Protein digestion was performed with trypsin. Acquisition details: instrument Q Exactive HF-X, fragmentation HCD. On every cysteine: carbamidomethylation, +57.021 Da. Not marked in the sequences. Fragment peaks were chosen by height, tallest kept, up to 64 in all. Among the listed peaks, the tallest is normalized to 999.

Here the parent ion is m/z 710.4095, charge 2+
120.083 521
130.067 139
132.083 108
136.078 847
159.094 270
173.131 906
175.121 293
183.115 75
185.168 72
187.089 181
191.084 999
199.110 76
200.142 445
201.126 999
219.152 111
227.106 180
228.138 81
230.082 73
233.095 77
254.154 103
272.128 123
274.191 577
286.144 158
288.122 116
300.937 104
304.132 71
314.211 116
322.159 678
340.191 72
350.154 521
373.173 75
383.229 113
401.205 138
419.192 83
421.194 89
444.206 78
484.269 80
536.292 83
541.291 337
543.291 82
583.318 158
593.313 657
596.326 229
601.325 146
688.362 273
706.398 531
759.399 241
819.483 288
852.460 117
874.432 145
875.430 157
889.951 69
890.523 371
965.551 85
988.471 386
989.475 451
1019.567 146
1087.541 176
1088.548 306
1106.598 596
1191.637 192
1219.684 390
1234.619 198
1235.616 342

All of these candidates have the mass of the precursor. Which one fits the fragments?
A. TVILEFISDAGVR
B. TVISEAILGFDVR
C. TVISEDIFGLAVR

TVISEAILGFDVR, labeled B.

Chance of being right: 99%
Identified fragments: [(120.083, "immonium F"), (173.131, "a2"), (175.121, "y1"), (183.115, "b2-H2O"), (201.126, "b2"), (274.191, "y2"), (288.122, "internal SEA"), (314.211, "b3"), (401.205, "internal ISEA"), (536.292, "y4"), (583.318, "b6-H2O"), (593.313, "y5"), (601.325, "b6"), (706.398, "y6"), (819.483, "y7"), (890.523, "y8"), (1019.567, "y9"), (1106.598, "y10"), (1219.684, "y11")]